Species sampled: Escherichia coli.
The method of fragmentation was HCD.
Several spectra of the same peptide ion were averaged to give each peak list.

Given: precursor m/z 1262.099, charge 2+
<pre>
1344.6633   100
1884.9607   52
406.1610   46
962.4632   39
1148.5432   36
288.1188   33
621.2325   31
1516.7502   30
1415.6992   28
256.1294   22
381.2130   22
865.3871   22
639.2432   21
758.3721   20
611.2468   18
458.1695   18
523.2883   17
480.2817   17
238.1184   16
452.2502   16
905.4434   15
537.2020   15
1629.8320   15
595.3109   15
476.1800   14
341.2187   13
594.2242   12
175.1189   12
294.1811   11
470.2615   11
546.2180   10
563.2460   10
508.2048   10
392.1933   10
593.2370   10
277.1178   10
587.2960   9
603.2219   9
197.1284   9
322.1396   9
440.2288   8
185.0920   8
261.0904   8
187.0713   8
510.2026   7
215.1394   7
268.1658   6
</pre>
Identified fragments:
  294.1811 y2+
  381.2130 y3+
  480.2817 y4+
  595.3109 y5+
  758.3721 y6+
  905.4434 y7+
  962.4632 y8+
  1148.5432 y9+
  1344.6633 y11+
  1415.6992 y12+
  1516.7502 y13+
  1629.8320 y14+
  1884.9607 y17+
  288.1188 b3+
  476.1800 b5+
  639.2432 b6+
  458.1695 b5-H2O+
  621.2325 b6-H2O+
  611.2468 a6+
  185.0920 internal PS
  187.0713 internal GE
  197.1284 internal PV
  215.1394 internal LT
  238.1184 internal PSA-H2O
  256.1294 internal PSA
  261.0904 internal EM
  268.1658 internal APV
  440.2288 internal PVWG
  470.2615 internal PSALT
  587.2960 internal PVWGF
Candidate sequences:
#1 TGEMGYPSALTAPVWGFYDVSFK, near certain
Elemental formula: C119H167N25O34S
Monoisotopic mass: 2522.1828 Da
Organism: Escherichia coli